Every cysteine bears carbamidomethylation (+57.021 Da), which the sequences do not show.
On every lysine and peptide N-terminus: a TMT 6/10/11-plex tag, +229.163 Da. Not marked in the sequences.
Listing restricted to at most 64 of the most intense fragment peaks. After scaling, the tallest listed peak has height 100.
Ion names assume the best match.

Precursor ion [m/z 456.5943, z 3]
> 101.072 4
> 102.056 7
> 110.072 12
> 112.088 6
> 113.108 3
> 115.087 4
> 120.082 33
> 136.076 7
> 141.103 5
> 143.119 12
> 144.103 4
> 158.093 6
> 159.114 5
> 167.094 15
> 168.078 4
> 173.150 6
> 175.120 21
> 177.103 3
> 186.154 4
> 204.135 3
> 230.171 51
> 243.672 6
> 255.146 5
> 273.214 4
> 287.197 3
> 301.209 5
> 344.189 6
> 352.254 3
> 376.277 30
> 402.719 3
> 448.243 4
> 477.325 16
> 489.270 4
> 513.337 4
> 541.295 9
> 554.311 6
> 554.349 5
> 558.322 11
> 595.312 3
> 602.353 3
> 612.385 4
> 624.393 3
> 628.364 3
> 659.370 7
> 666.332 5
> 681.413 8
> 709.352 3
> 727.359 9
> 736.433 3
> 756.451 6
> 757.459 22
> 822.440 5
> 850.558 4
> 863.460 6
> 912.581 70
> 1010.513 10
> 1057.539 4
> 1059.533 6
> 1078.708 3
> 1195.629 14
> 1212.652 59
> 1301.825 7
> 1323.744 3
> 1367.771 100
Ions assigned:
y1 +K	376.277
y2 +T	477.325
y3 +F	624.393
y4 +G	681.413
y7(2+) +RDE	541.295
b1 +G	287.197
b3 +RD	558.322
b4(2+) +E	344.189
b5-NH3	727.359
precursor	1367.771
Imm-E	102.056
Imm-R-NH3	112.088
Imm-F	120.082
intact tag	230.171
Peptide: GRDEGFTK [confident]
Modifications: only the fixed ones
Elemental formula: C54[13C]8H100N14[15N]2O18
Theoretical neutral mass: 1366.7611 Da
Cleavages seen: 6 of 7
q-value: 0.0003
Source protein: Dihydrolipoyl dehydrogenase (pdhL, Q0KBV8)
Organism: Cupriavidus necator
Observed mass: 1366.761 Da
Cleavage: one end was not made by the enzyme
Residues whose order the peaks leave open: R2-D3

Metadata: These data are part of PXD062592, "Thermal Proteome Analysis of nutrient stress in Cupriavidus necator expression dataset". organism=Cupriavidus necator H16. The sample: strain: H16; material: cells. Protease for the digest: trypsin. MS used: Q Exactive. Note that fragments of known charge are reported as if singly charged.